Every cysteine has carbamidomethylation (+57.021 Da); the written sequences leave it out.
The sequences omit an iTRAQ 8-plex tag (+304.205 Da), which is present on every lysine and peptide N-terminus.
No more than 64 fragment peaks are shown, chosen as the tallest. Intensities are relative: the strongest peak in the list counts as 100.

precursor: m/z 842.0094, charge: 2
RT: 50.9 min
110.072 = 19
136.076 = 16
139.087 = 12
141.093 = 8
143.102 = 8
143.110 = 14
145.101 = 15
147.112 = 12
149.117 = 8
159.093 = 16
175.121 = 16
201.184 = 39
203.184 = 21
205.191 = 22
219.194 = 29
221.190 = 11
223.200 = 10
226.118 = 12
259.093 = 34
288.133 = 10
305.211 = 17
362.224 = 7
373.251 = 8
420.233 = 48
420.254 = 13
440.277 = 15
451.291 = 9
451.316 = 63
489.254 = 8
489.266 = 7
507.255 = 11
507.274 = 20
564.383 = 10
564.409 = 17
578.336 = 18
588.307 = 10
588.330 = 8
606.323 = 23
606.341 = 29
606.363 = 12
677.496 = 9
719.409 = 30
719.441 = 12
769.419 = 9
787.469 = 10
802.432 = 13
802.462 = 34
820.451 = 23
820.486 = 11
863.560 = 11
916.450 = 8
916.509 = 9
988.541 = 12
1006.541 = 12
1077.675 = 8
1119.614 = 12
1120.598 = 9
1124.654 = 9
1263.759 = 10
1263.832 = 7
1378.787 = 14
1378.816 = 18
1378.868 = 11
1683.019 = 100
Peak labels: 451.316 = y1+ +K; 564.409 = y2+ +L; 677.496 = y3+ +L; 863.560 = y4+ +W; 420.233 = b1+ +D; 507.274 = b2+ +S; 606.341 = b3+ +V; 820.486 = b5+ +LT; 1006.541 = b6+ +W; 1119.614 = b7+ +L; 489.266 = b2-H2O+; 588.330 = b3-H2O+; 802.462 = b5-H2O+; 988.541 = b6-H2O+; 578.336 = a3+; 1683.019 = parent+; 159.093 = imm W; 305.211 = whole tag
Candidate: DSVLTWLLK
Confidence: near certain, 99%
Monoisotopic mass: 1682.0228 Da; Matched intensity: 41%; Precursor neutral mass: 1682.004 Da; Order taken from the database: L4-T5

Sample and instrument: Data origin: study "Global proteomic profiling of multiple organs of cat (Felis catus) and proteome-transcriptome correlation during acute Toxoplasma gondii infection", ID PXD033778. Taxon: Felis catus. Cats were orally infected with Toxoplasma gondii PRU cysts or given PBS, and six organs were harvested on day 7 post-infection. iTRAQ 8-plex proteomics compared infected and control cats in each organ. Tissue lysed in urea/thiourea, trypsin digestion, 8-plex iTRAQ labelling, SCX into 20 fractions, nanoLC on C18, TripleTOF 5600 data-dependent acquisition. The sample: time: 7 days post-infection. Protein cleavage by trypsin. Mass spectrometer: TripleTOF 5600.